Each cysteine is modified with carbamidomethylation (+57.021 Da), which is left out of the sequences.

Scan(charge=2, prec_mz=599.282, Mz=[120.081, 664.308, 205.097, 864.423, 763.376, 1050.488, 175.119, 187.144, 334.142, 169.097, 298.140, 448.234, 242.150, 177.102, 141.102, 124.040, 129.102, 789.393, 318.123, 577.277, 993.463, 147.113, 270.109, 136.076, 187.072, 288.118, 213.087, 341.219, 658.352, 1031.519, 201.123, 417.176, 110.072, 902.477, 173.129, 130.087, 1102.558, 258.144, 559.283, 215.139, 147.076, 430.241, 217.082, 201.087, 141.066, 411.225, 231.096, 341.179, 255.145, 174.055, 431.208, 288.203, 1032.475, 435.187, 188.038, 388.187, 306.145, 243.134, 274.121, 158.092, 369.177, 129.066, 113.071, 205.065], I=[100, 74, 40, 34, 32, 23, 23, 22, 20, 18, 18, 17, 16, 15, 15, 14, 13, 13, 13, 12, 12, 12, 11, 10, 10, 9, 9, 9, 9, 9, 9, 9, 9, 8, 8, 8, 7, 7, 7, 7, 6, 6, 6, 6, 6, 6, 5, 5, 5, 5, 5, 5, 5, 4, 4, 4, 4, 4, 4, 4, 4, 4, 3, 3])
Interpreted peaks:
y1: 175.119
y3: 448.234
y4: 577.277
y5: 664.308
y6: 763.376
y7: 864.423
y8: 993.463
y9: 1050.488
b2: 205.097
b3: 334.142
b4: 435.187
y1-17: 158.092
y2-17: 318.123
y3-17: 431.208
y9-18: 1032.475
b4-18: 417.176
a2: 177.102
a3: 306.145
internal TV-28: 173.129
internal GE: 187.072
internal TV: 201.123
internal ET-18: 213.087
internal EI-28: 215.139
internal SE: 217.082
internal ET: 231.096
internal EI: 243.134
internal GET-18: 270.109
internal IC: 274.121
internal GET: 288.118
imm(F): 120.081
Leading candidate: FGETVSEICR
Confidence in the match: almost certain
Competing matches: none
Modified residues: only the fixed ones
Measured neutral mass: 1196.549 Da
Order not fixed by the main ion series: I8-C9

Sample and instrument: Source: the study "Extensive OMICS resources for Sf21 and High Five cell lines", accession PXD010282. The study's record names Spodoptera frugiperda and Trichoplusia ni. Sample conditions: strain: Sf21; material: cells; extract: tryptic peptides, high pH reversed-phase prefractionated; method: MaxQuant Andromeda peak list, HCD FTMS. Protease: trypsin. Fragment peaks have been charge-reduced to 1+ wherever their charge could be determined.